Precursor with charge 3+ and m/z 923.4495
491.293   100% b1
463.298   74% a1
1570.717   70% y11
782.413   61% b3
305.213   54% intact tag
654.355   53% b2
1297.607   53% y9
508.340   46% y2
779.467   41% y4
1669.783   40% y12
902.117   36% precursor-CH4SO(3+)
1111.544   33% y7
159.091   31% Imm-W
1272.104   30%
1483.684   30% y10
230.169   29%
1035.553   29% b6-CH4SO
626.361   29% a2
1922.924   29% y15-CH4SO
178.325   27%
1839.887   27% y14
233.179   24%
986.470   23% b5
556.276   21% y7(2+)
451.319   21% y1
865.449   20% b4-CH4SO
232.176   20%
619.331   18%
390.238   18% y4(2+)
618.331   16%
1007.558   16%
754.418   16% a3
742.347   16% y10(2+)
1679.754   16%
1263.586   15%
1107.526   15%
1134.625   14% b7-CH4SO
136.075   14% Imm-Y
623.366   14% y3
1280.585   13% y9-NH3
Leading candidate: [TMTpro]-WYQM[Oxidation]GIVSWGEGC[Carbamidomethyl]DRDGK[TMTpro] (prob. 99%)
Modified residues: a TMTpro tag on the N-terminus, oxidation on M4, carbamidomethylation on C13 and a TMTpro tag on K18
Calculated monoisotopic mass: 2767.3344 Da
Precursor error: -2.8 ppm
Matched intensity: 82%
Bonds covered: 14 of 17
Measured neutral mass: 2767.327 Da

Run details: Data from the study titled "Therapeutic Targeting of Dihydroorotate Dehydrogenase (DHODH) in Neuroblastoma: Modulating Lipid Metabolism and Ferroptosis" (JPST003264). The sample derives from Homo sapiens. Sample conditions: strain: SK-N-BE(2)C; material: cells; medium: DMEM with 10% fetal bovine serum; mixed conditions: Regorafenib vs DMSO vehicle, DHODH shRNA knockdown vs LacZ control; fraction: fraction 7. Enzyme used for proteolysis: trypsin. Fragmentation by HCD; spectra measured on Orbitrap Fusion Lumos.